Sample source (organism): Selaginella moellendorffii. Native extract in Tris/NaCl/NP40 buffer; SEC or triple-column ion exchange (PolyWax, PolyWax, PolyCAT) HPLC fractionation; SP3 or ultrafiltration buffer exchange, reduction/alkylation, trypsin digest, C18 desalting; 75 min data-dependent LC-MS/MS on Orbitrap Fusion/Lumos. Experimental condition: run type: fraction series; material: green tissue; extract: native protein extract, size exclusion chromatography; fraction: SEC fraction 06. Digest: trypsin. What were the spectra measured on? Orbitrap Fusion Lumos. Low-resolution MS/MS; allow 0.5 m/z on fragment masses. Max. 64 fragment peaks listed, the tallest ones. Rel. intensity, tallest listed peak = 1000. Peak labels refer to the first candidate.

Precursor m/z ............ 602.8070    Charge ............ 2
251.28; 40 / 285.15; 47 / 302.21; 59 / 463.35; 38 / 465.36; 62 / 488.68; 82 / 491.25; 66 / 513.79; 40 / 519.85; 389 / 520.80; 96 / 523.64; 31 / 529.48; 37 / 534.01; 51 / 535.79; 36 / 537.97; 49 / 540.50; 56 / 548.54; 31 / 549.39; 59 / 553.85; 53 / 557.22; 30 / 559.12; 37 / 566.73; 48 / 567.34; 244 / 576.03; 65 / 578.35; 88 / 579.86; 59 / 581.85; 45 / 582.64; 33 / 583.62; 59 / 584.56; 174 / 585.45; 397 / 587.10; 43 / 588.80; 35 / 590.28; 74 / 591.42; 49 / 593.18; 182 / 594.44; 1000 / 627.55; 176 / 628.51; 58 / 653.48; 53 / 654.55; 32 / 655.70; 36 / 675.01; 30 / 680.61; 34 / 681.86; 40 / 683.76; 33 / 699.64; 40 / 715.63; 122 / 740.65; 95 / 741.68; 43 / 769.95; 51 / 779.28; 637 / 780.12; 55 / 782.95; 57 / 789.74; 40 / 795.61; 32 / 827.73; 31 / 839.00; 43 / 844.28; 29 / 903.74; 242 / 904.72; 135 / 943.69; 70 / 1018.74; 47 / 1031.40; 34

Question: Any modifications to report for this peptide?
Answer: No, none to report.

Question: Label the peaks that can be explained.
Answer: b2 = 302.21 | b3 = 465.36 | b4 = 578.35 | y5 = 627.55 | y5+i = 628.51 | y6 = 740.65 | y6+i = 741.68 | y7 = 903.74 | y7+i = 904.72 | y8 = 1018.74

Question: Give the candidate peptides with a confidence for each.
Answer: WDYIFSFVK
Estimated confidence: high, 90%
Runners-up: n/a

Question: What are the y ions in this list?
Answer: y5, y6, y7 and y8.